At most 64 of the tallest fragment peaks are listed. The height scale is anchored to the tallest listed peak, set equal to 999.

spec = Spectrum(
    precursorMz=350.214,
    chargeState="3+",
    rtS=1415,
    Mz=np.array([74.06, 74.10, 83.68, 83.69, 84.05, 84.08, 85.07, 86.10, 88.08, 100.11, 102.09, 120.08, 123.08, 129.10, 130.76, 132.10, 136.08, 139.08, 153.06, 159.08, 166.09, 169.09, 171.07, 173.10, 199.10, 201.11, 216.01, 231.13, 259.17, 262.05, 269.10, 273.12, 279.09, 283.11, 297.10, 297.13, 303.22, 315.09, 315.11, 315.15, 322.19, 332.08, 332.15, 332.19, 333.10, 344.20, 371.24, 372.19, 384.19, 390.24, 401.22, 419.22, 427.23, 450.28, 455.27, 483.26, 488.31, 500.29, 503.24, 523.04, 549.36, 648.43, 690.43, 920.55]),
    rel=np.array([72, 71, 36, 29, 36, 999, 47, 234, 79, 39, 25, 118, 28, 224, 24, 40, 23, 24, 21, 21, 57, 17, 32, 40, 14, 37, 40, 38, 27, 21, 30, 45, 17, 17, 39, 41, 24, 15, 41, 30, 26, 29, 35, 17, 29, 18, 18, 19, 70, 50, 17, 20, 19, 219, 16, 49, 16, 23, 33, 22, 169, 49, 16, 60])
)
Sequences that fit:
1. KTGNVVKRF - 99%
Share of listed intensity explained: 53%
Bonds covered: 6 of 8
Stretches of unproven order: T2-N4
Peak assignments: 74.06 is T immonium | 84.08 is K-NH3 immonium | 120.08 is F immonium | 166.09 is y1 | 201.11 is b4++ | 273.12 is int(TGN) | 322.19 is y2 | 372.19 is int(TGNV) | 384.19 is b4-NH3 | 401.22 is b4 | 450.28 is y3 | 483.26 is b5-NH3 | 500.29 is b5 | 549.36 is y4 | 648.43 is y5 | 920.55 is y8

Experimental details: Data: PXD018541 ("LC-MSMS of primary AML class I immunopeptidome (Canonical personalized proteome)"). The sample comes from Homo sapiens. Conditions of this sample: material: leukemic blasts; clinical group: acute myeloid leukemia; extract: MHC class I peptides. Enzyme field: none; sample not digested. For these measurements the instrument was Q Exactive HF.